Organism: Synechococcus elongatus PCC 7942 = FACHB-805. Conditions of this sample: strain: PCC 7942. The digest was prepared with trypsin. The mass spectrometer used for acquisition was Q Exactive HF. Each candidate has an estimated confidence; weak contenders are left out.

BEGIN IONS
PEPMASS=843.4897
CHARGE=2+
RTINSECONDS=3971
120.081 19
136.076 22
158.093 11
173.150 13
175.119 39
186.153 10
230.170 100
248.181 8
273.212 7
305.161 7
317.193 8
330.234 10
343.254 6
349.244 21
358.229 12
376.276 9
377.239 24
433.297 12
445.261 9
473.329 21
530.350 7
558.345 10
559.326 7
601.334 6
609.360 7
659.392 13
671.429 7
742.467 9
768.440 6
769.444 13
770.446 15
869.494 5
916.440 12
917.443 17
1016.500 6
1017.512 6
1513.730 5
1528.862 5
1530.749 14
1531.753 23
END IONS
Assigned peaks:
175.119: y(1)
317.193: y(3)
559.326: y(5)
445.261: b(2)
558.345: b(3)
671.429: b(4)
742.467: b(5)
158.093: y(1)-NH3
530.350: a(3)
230.170: intact tag
Proposed peptide: [+229.1629]-TNLLALNASIEAAR
Certainty: 50%
Runners-up: [+229.1629]-TNLLAINASIEAAR, probability 50%
Neutral mass: 1684.965 Da